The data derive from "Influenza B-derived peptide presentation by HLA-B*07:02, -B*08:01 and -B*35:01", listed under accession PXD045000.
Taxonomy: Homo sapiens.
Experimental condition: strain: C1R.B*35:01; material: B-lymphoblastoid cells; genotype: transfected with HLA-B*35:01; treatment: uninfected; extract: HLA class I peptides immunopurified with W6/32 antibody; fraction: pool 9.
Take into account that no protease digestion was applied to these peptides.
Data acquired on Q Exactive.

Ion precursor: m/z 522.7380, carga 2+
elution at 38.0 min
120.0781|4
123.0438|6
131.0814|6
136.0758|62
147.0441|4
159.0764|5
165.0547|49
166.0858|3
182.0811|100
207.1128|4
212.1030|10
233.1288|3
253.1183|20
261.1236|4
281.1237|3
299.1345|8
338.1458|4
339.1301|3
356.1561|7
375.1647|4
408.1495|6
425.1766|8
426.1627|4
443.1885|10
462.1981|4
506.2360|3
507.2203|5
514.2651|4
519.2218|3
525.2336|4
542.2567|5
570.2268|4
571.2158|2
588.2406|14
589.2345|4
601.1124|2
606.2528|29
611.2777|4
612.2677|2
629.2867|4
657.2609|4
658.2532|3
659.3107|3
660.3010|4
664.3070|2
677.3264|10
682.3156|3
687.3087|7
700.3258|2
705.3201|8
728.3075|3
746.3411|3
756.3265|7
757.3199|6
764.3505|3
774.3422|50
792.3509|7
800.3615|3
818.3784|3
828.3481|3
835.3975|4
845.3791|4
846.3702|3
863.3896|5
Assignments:
ion	m/z
internal SA-CO	131.08
Imm-Y	136.08
internal SA	159.08
y1+	182.08
internal PN	212.10
a2+	233.13
y2+	253.12
b2+	261.12
internal PNS-H2O	281.12
internal PNS	299.13
internal PNSG	356.16
b3+	375.16
internal PNSGS	443.19
b4+	462.20
b5+	519.22
internal PNSGSV	542.26
b6-H2O+	588.24
b6+	606.25
a7+	677.33
b7-H2O+	687.31
b7+	705.32
b8-H2O+	774.34
b8+	792.35
a9+	835.40
b9-H2O+	845.38
b9-NH3+	846.37
b9+	863.39
Best hit: YPNSGSVSAY [98%]
Mods: none; Precursor error: +5.2 ppm; Bonds covered: 8 of 9; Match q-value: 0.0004; Protein: Filamin-B (FLNB, O75369); Order not fixed by the main ion series: Y1-P2